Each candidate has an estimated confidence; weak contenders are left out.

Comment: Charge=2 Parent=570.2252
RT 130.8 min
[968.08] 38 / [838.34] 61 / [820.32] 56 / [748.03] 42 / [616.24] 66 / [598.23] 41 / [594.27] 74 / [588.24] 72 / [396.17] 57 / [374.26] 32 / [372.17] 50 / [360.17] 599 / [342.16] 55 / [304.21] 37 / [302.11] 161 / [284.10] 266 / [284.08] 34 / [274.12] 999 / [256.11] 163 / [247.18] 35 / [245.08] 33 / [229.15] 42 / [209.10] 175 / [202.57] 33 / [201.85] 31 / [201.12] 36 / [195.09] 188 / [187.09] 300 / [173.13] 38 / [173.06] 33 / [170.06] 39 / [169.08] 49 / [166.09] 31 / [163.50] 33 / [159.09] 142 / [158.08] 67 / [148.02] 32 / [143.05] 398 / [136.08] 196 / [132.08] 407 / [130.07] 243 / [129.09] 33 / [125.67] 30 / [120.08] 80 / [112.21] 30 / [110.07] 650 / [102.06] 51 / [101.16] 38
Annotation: 166.09 (y1) | 360.17 (y3) | 594.27 (y5) | 838.34 (y7) | 302.11 (b2) | 342.16 (y3-H2O) | 820.32 (y7-H2O) | 284.10 (b2-H2O) | 274.12 (a2) | 195.09 (int(HG)) | 209.10 (int(AH)) | 245.08 (int(ED)) | 372.17 (int(YAH)) | 102.06 (immonium E) | 110.07 (immonium H) | 120.08 (immonium F) | 136.08 (immonium Y) | 159.09 (immonium W)
Shortlist:
  DWEDYAHGF, probability 0.90
Modifications: none
Formula: C53H62N12O17
Calculated mass: 1138.4356 Da
Precursor mass error: +0.2 ppm
Cleavages seen: 4 of 8
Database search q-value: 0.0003
Taxon: Homo sapiens
Measured neutral mass: 1138.436 Da
Cleavage: one end was not made by the enzyme

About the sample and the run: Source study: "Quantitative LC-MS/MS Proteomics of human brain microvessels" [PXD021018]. Taxonomy: Homo sapiens. Recorded for this sample: material: brain microvessels; extract: tryptic peptides (FASP). Protein cleavage by trypsin. Instrument and fragmentation method: Q Exactive HF, HCD.